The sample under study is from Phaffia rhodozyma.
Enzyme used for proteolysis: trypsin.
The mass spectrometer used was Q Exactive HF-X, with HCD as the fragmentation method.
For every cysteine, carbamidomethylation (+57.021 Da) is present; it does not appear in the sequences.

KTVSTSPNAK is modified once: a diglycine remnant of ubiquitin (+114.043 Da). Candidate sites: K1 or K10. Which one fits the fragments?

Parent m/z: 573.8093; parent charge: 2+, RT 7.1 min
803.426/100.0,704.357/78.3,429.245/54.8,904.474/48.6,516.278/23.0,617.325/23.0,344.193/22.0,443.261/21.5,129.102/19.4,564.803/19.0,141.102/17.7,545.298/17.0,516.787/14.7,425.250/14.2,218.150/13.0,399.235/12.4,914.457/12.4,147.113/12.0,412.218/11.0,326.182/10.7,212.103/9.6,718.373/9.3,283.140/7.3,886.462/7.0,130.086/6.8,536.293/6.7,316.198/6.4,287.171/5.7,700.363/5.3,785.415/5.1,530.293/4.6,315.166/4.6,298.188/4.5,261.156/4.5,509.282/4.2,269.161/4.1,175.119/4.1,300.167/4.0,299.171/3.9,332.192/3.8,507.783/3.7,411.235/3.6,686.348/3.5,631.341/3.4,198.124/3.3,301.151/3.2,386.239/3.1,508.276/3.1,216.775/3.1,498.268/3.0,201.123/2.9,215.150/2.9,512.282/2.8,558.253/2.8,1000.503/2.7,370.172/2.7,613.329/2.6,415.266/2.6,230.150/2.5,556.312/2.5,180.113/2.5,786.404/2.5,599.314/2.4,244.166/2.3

K1 bears the modification, and the peptide is K(gg)TVSTSPNAK. The modification must be on K1, not on K10, to fit y4 at 429.245, y7 at 704.357 and y8 at 803.426.

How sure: 0.99
Identified fragments:
147.113,y1 +K
218.150,y2 +A
332.192,y3 +N
429.245,y4 +P
516.278,y5 +S
617.325,y6 +T
704.357,y7 +S
803.426,y8 +V
904.474,y9 +T
344.193,b2 +K(gg)T
443.261,b3 +V
530.293,b4 +S
631.341,b5 +T
718.373,b6 +S
1000.503,b9 +PNA
129.102,y1-18
130.086,y1-17
201.123,y2-17
315.166,y3-17
411.235,y4-18
412.218,y4-17
498.268,y5-18
599.314,y6-18
686.348,y7-18
785.415,y8-18
786.404,y8-17
886.462,y9-18
326.182,b2-18
425.250,b3-18
512.282,b4-18
613.329,b5-18
700.363,b6-18
215.150,a1
316.198,a2
415.266,a3
564.803,precursor-18^2
212.103,int(PN)
283.140,int(PNA)
370.172,int(SPNA)